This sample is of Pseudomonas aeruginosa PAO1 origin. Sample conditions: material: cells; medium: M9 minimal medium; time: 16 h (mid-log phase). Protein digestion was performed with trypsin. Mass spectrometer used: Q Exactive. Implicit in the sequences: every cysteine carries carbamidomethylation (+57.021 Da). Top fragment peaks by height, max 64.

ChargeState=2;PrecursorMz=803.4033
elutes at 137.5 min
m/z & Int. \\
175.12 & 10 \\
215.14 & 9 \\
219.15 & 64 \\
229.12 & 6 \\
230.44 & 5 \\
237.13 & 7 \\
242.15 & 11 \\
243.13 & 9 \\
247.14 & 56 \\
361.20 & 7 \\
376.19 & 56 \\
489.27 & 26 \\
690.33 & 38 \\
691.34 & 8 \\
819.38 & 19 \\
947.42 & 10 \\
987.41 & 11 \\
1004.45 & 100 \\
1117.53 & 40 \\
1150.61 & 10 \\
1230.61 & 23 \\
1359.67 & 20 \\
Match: FVELLGQEGSGQWR [0.99]
Elemental formula: C72H108N20O22
Intensity explained: 93%
Cleavages seen: 9 of 13
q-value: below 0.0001
Protein match: FixH family protein (PA1550, Q9I3G7)
Position in protein: 138-151
Organism: Pseudomonas aeruginosa
Order taken from the database: F1-V2, G9-Q12
Peak annotations: y1 +R (175.12), y2 +W (361.20), y6 (690.33), y7 +E (819.38), y8 +Q (947.42), y9 +G (1004.45), y10 +L (1117.53), y11 +L (1230.61), y12 +E (1359.67), b2 +FV (247.14), b3 +E (376.19), b4 +L (489.27), y9-NH3 (987.41), a2 (219.15), EL-CO internal (215.14), VE internal (229.12), EL internal (243.13)